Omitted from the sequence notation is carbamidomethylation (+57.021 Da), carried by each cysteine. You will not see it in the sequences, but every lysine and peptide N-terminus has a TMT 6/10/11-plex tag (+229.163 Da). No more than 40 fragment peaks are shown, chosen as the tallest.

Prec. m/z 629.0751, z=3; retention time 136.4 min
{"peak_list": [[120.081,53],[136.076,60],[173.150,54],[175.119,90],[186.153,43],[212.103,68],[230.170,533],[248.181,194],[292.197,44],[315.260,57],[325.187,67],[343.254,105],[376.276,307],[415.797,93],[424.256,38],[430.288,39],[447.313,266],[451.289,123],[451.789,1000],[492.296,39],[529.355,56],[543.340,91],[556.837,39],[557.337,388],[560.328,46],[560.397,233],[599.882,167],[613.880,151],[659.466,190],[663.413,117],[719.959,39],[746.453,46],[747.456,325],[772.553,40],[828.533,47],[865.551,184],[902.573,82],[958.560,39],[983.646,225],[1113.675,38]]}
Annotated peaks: 376.276 -> y1; 447.313 -> y2; 560.397 -> y3; 659.466 -> y4; 772.553 -> y5; 983.646 -> y7; 343.254 -> b1; 430.288 -> b2; 902.573 -> b4; 451.789 -> b4++; 1113.675 -> b6; 557.337 -> b6++; 613.880 -> b7++; 663.413 -> b8++; 719.959 -> b9++; 315.260 -> a1; 212.103 -> internal PN; 325.187 -> internal PNI; 424.256 -> internal PNIV; 560.328 -> internal SKD; 230.170 -> whole tag
Putative peptide: LSKDPNIVIAK
How sure: 99%
Elemental formula: C78[13C]12H156N17[15N]3O22; Theoretical neutral mass: 1884.2017 Da; Mass error: +1.0 ppm; Explained intensity: 69%; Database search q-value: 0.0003; Organism: Homo sapiens; Observed mass: 1884.203 Da; Residues whose order the peaks leave open: K3-D4, P5-N6

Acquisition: Taxonomy: Homo sapiens. Sample conditions: material: lung tissue; clinical group: never-smoker lung adenocarcinoma without EGFR or ALK alteration; extract: tryptic peptides, high-pH reversed-phase fraction, global proteome; fraction: 22. Peptides were produced with trypsin as the protease. Tandem mass spectra were obtained on Q Exactive by means of HCD fragmentation.